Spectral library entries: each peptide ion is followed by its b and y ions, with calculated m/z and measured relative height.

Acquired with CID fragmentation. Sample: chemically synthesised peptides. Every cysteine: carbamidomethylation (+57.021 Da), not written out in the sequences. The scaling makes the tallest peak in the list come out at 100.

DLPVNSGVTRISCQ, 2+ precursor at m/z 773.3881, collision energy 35
307.107 (2) (y2),
394.139 (3) (y3),
507.223 (2) (y4),
626.314 (2) (b6),
659.333 (100) (y12++),
663.324 (3) (y5),
700.354 (5) (b13++),
715.875 (3) (y13++),
764.372 (5) (y6),
863.440 (2) (y7),
883.452 (2) (b9),
920.462 (5) (y8),
1007.494 (6) (y9),
1039.553 (4) (b10),
1121.537 (6) (y10),
1152.637 (8) (b11),
1239.669 (4) (b12),
1317.658 (1) (y12),
1399.700 (3) (b13)

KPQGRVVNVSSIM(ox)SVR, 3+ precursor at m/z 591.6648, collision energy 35
226.155 (2) (b2),
361.219 (3) (y3),
383.240 (2) (b7++),
411.235 (2) (b4),
440.262 (3) (b8++),
489.796 (7) (b9++),
508.255 (3) (y4),
533.312 (6) (b10++),
567.336 (1) (b5),
576.828 (3) (b11++),
621.339 (3) (y5),
633.370 (2) (b12++),
706.888 (2) (b13++),
708.371 (8) (y6),
710.390 (10) (y13++),
750.404 (2) (b14++),
765.473 (3) (b7),
774.420 (22) (y14++),
795.403 (11) (y7),
799.938 (2) (b15++),
822.946 (100) (y15++),
894.471 (2) (y8),
1008.514 (2) (y9)

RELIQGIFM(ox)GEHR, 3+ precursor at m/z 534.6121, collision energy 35
175.119 (4) (y1),
249.625 (2) (y4++),
286.151 (1) (b2),
312.178 (9) (y2),
320.692 (3) (b5++),
323.142 (4) (y5++),
349.203 (12) (b6++),
396.677 (27) (y6++),
399.235 (5) (b3),
405.745 (7) (b7++),
441.220 (3) (y3),
453.219 (5) (y7++),
479.279 (4) (b8++),
481.729 (6) (y8++),
498.242 (31) (y4),
512.319 (100) (b4),
552.797 (2) (b9++),
581.308 (10) (b10++),
640.378 (12) (b5),
645.277 (19) (y5),
645.829 (6) (b11++),
697.399 (37) (b6),
714.359 (4) (b12++),
723.364 (4) (y12++),
792.346 (38) (y6),
810.483 (30) (b7),
905.430 (1) (y7),
957.552 (5) (b8),
962.451 (6) (y8)

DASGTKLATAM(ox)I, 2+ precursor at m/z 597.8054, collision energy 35
187.071 (2) (b2),
274.103 (4) (b3),
279.137 (33) (y2),
350.174 (17) (y3),
432.173 (8) (b5),
432.747 (4) (y8++),
451.222 (50) (y4),
458.740 (8) (b10++),
504.773 (27) (y10++),
522.259 (10) (y5),
532.258 (100) (b11++),
540.292 (4) (y11++),
560.267 (8) (b6),
635.343 (12) (y6),
673.352 (12) (b7),
744.389 (62) (b8),
763.438 (12) (y7),
845.436 (21) (b9),
864.486 (4) (y8),
916.473 (42) (b10),
921.507 (10) (y9),
1008.539 (6) (y10),
1063.509 (8) (b11)

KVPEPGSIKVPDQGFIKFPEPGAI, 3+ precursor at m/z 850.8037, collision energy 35
357.213 (13) (y4),
454.266 (3) (b4),
518.313 (2) (b10++),
583.309 (5) (y6),
624.353 (6) (b12++),
688.383 (1) (b13++),
709.869 (1) (y13++),
730.377 (5) (y7),
758.396 (7) (y14++),
790.428 (6) (b15++),
807.930 (19) (y15++),
808.456 (44) (b8),
858.472 (5) (y8),
871.977 (5) (y16++),
911.017 (4) (b17++),
928.519 (1) (y17++),
936.551 (2) (b9),
971.556 (8) (y9),
984.551 (21) (b18++),
1000.546 (2) (y19++),
1035.620 (6) (b10),
1049.073 (97) (y20++),
1097.599 (33) (b20++),
1113.594 (3) (y21++),
1118.625 (2) (y10),
1162.120 (100) (y22++),
1175.646 (4) (y11),
1211.654 (6) (y23++),
1247.699 (2) (b12),
1303.704 (4) (y12),
1515.784 (7) (y14)

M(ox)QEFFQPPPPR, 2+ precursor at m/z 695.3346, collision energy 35
272.172 (2) (y2),
276.101 (4) (b2),
369.224 (7) (y3),
405.144 (7) (b3),
466.277 (11) (y4),
493.266 (2) (y8++),
552.212 (10) (b4),
563.330 (100) (y5),
621.817 (4) (y10++),
699.281 (2) (b5),
827.339 (47) (b6),
838.457 (13) (y7),
924.392 (7) (b7),
985.525 (14) (y8),
1021.445 (6) (b8),
1114.568 (9) (y9),
1118.498 (2) (b9),
1215.550 (2) (b10),
1242.627 (4) (y10)

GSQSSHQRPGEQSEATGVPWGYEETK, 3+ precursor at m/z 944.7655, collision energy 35
356.654 (2) (b7++),
434.705 (2) (b8++),
483.231 (1) (b9++),
505.235 (3) (y8++),
506.246 (2) (y4),
511.742 (2) (b10++),
554.769 (1) (y9++),
583.280 (21) (y10++),
584.242 (7) (b6),
640.292 (15) (b12++),
669.309 (3) (y5),
683.808 (8) (b13++),
712.301 (15) (b7),
726.330 (8) (y6),
733.844 (3) (y13++),
748.330 (11) (b14++),
783.848 (16) (b15++),
834.372 (12) (b16++),
841.389 (4) (y15++),
862.883 (24) (b17++),
868.402 (10) (b8),
905.910 (1) (y16++),
912.410 (100) (y7),
960.943 (2) (b19++),
982.947 (7) (y18++),
1009.463 (74) (y8),
1053.983 (4) (b20++),
1060.998 (9) (y19++),
1082.494 (4) (b21++),
1108.531 (4) (y9),
1125.027 (5) (y20++),
1151.519 (2) (b11),
1164.025 (3) (b22++),
1165.552 (8) (y10),
1193.557 (6) (y21++),
1228.547 (3) (b23++),
1237.073 (4) (y22++),
1266.600 (7) (y11),
1279.577 (2) (b12),
1280.589 (6) (y23++),
1293.068 (9) (b24++),
1337.637 (6) (y12),
1343.592 (2) (b25++),
1344.618 (1) (y24++),
1466.680 (2) (y13),
1553.712 (2) (y14),
1823.827 (3) (b18)

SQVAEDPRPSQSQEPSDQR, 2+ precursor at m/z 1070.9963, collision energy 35
303.178 (2) (y2),
602.289 (3) (y5),
756.363 (100) (y13++),
1258.566 (3) (y11),
1511.720 (1) (y13),
1539.703 (1) (b14),
1838.815 (4) (b17)

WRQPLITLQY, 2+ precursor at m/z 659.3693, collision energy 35
310.140 (20) (y2),
343.188 (13) (b2),
423.224 (6) (y3),
448.261 (4) (b7++),
471.246 (10) (b3),
504.803 (19) (b8++),
524.271 (30) (y4),
568.299 (8) (b4),
568.832 (100) (b9++),
637.356 (12) (y5),
681.383 (14) (b5),
794.467 (74) (b6),
847.492 (7) (y7),
895.515 (18) (b7),
975.551 (7) (y8),
1008.599 (39) (b8),
1136.657 (2) (b9)

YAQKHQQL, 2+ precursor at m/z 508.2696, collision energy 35
235.108 (33) (b2),
260.160 (12) (y2),
363.166 (20) (b3),
378.693 (27) (b6++),
388.219 (25) (y3),
391.219 (38) (y6++),
426.738 (51) (y7++),
442.722 (100) (b7++),
491.261 (99) (b4),
525.278 (60) (y4),
628.320 (2) (b5),
653.373 (62) (y5),
756.379 (48) (b6),
781.432 (33) (y6),
852.469 (6) (y7),
884.437 (4) (b7)

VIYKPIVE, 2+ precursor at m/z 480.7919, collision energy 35
148.060 (6) (y1),
213.160 (28) (b2),
247.129 (6) (y2),
374.716 (1) (y6++),
376.223 (2) (b3),
407.265 (4) (b7++),
431.258 (2) (y7++),
457.266 (3) (y4),
585.361 (5) (y5),
601.371 (1) (b5),
714.455 (10) (b6),
748.424 (100) (y6),
813.523 (26) (b7),
861.508 (1) (y7)

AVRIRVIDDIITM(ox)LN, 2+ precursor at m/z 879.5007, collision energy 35
462.293 (29) (b8++),
494.228 (14) (y4),
519.806 (57) (b9++),
576.348 (14) (b10++),
632.890 (21) (b11++),
683.414 (7) (b12++),
720.396 (29) (y6),
756.932 (21) (b13++),
808.552 (14) (b7),
813.474 (57) (b14++),
835.423 (21) (y7),
923.578 (100) (b8),
1038.605 (71) (b9)

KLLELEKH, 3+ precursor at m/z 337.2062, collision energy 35
142.589 (4) (y2++),
156.077 (21) (y1),
207.111 (3) (y3++),
242.186 (6) (b2),
242.660 (7) (b4++),
263.653 (93) (y4++),
284.172 (8) (y2),
299.202 (2) (b5++),
328.174 (68) (y5++),
355.270 (6) (b3),
363.723 (1) (b6++),
384.716 (45) (y6++),
413.214 (17) (y3),
427.771 (4) (b7++),
441.258 (100) (y7++),
484.313 (18) (b4),
526.298 (8) (y4),
597.397 (2) (b5),
655.341 (4) (y5),
726.440 (3) (b6)